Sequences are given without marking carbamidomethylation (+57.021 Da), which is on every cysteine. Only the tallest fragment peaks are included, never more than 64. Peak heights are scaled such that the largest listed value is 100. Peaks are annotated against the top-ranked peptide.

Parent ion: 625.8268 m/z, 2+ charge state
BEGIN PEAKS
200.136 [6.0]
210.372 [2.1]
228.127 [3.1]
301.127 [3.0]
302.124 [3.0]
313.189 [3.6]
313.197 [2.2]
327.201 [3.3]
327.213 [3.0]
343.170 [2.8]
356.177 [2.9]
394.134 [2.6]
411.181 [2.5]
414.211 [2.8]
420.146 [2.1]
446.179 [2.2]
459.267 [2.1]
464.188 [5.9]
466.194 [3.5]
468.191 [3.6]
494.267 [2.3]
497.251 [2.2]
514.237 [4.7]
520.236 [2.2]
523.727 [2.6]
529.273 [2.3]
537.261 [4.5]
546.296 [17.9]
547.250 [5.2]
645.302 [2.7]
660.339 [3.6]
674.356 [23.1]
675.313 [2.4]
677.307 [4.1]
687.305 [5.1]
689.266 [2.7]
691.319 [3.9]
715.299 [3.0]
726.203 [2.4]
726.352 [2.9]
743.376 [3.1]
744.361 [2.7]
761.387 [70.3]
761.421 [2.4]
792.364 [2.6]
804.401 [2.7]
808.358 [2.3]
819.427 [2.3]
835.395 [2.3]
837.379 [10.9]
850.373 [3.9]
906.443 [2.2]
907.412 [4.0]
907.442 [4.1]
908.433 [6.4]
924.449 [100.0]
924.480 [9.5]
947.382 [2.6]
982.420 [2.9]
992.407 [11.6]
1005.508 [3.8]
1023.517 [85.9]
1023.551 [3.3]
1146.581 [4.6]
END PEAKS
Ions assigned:
y4+	459.267
y5+	546.296
y6+	674.356
y7+	761.387
y8+	924.449
y9+	1023.517
b3+	327.201
y3-NH3+	343.170
y5-NH3+	529.273
y7-H2O+	743.376
y7-NH3+	744.361
y8-H2O+	906.443
y9-H2O+	1005.508
a2+	200.136
internal YSQS	466.194
Ranked matches: {"NIVYSQSVQGR": "99%"}
PTMs: none; Chemical formula: C53H87N17O18; Mass error: -2.0 ppm; Matched intensity: 65%; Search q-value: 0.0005; Measured neutral mass: 1249.639 Da

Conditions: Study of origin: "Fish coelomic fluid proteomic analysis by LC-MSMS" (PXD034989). Protein digestion was performed with trypsin. These spectra were measured on timsTOF Pro.